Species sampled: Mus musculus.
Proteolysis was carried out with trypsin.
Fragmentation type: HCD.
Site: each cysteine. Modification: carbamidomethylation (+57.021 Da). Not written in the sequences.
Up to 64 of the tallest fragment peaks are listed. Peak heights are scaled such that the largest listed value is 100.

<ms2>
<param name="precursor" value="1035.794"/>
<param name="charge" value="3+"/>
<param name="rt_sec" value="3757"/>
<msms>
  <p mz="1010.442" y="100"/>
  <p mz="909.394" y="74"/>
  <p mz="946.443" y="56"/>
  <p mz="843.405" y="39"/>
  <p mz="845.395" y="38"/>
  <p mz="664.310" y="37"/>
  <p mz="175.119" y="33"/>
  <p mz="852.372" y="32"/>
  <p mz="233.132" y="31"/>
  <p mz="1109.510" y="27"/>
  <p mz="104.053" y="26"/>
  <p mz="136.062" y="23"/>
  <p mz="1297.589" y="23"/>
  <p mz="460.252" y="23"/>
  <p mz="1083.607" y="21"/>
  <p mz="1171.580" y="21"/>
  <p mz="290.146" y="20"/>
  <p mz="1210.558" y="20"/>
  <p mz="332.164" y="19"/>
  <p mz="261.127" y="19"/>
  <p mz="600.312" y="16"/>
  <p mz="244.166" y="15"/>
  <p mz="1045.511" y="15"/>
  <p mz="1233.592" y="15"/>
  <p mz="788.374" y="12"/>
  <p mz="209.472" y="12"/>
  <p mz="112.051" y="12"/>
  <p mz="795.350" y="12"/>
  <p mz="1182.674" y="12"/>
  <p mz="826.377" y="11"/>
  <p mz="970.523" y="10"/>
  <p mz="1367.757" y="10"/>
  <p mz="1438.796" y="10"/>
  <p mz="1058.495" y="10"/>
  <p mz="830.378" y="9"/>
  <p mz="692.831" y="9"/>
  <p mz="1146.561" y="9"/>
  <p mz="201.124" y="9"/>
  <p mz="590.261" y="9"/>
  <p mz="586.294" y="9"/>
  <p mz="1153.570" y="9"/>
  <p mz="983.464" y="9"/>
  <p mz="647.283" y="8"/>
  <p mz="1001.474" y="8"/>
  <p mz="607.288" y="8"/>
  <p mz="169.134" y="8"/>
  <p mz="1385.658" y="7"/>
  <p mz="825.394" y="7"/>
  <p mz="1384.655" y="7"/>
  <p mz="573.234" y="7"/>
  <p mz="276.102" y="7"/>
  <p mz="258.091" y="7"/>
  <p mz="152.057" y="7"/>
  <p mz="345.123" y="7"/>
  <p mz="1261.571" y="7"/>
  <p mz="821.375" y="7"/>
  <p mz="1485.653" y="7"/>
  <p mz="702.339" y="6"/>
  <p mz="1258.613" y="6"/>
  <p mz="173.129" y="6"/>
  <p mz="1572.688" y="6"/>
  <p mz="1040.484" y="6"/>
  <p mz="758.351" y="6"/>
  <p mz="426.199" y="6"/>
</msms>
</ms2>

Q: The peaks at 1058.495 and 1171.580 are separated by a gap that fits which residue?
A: They sit 113.085 apart, and that matches leucine or isoleucine (L/I) (residue mass 113.084).

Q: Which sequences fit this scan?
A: {"IGASNM[Oxidation]GPVGTGISGSMSGMSTVTGGMGM[Oxidation]GLDR": "secure, 99%"}

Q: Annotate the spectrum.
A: 175.12 (y1); 290.15 (y2); 460.25 (y4); 607.29 (y5); 664.31 (y6); 795.35 (y7); 852.37 (y8); 909.39 (y9); 1010.44 (y10); 1109.51 (y11); 1210.56 (y12); 1297.59 (y13); 1485.65 (y15); 1572.69 (y16); 590.26 (b6); 647.28 (b7); 843.41 (b9); 1001.47 (b11); 1058.50 (b12); 1171.58 (b13); 1258.61 (b14); 600.31 (y6-CH4SO); 788.37 (y8-CH4SO); 845.40 (y9-CH4SO); 946.44 (y10-CH4SO); 1045.51 (y11-CH4SO); 1146.56 (y12-CH4SO); 1233.59 (y13-CH4SO); 426.20 (b5-NH3); 573.23 (b6-NH3); 825.39 (b9-H2O); 826.38 (b9-NH3); 983.46 (b11-H2O); 1040.48 (b12-H2O); 1153.57 (b13-H2O); 1384.66 (b16-H2O); 173.13 (int(IS-CO)); 201.12 (int(IS)); 258.09 (int(GSM-H2O)); 276.10 (int(GSM)); 104.05 (M immonium); 1385.66 (b16-H2O iso1)

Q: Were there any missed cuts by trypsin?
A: No missed sites.